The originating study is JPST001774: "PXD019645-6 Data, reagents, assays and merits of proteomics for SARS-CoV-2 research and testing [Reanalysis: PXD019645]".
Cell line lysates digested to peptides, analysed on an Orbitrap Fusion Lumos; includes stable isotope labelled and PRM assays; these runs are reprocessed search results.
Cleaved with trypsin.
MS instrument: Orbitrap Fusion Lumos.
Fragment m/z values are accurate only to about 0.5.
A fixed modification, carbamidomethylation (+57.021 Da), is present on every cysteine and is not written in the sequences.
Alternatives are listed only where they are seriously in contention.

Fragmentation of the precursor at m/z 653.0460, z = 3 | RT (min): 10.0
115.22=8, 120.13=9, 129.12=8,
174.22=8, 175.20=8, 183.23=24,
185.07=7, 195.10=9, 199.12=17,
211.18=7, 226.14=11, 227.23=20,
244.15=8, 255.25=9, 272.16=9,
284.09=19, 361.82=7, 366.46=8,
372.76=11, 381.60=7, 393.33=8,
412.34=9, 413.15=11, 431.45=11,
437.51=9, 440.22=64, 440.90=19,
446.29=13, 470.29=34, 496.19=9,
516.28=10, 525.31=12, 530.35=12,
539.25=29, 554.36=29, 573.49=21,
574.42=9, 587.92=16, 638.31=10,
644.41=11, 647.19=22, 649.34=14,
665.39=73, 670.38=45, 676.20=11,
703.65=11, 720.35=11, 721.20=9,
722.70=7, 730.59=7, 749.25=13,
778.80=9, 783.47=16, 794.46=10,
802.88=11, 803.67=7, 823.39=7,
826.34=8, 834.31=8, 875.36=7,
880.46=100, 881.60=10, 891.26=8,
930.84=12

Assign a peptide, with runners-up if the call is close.
RLGLPKPEGEPLSLPTPR (99%)

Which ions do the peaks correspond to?
  272.16 y2 +PR
  470.29 y4 +PT
  670.38 y6 +SL
  783.47 y7 +L
  880.46 y8 +P
  440.90 y8²⁺
  440.22 b4
  665.39 b6 +PK
  446.29 b8²⁺ +PE
  539.25 b10²⁺ +GE
  587.92 b11²⁺ +P
  644.41 b12²⁺ +L
  530.35 b10-H2O²⁺
  129.12 a1
  881.60 y8 isotope

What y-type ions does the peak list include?
y2, y4, y6, y7 and y8.

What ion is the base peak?
The ion y8 gives the peak at m/z 880.46; it corresponds to the last 8 residues (PLSLPTPR), charge 1+.